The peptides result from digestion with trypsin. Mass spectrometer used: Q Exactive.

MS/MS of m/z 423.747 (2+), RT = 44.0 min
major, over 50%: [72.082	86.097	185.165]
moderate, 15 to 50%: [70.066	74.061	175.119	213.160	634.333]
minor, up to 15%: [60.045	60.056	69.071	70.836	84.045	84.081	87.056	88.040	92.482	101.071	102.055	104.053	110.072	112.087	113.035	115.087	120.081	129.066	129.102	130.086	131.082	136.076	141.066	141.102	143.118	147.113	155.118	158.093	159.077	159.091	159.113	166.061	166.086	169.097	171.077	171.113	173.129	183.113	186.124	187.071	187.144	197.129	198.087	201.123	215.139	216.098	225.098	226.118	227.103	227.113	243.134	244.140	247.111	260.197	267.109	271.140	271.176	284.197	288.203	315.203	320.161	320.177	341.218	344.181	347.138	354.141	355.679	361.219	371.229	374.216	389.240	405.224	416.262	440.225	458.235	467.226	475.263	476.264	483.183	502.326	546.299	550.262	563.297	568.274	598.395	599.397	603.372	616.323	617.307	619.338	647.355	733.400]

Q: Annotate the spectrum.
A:
* 175.12 = y1
* 288.20 = y2
* 476.26 = y4
* 563.30 = y5
* 634.33 = y6
* 733.40 = y7
* 213.16 = b2
* 284.20 = b3
* 371.23 = b4
* 158.09 = y1-17
* 271.18 = y2-17
* 616.32 = y6-18
* 617.31 = y6-17
* 185.17 = a2
* 131.08 = int. AS-28
* 141.07 = int. AS-18
* 143.12 = int. VA-28
* 159.08 = int. AS
* 171.11 = int. VA
* 198.09 = int. ASG-18
* 216.10 = int. ASG
* 347.14 = int. ASGM
* 60.05 = imm(S)
* 72.08 = imm(V)
* 86.10 = imm(L/I)
* 104.05 = imm(M)
* 112.09 = imm(R-17)

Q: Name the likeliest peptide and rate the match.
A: LVASGMLR
Certainty: confident
Likely interfering peptide: LSHETVTIELK, 3+, precursor 423.91. Ions: y1 147.11, b2 201.12, y2 260.20, y3 389.24, b4 467.23, y4 502.33, b5 568.27, y5 603.37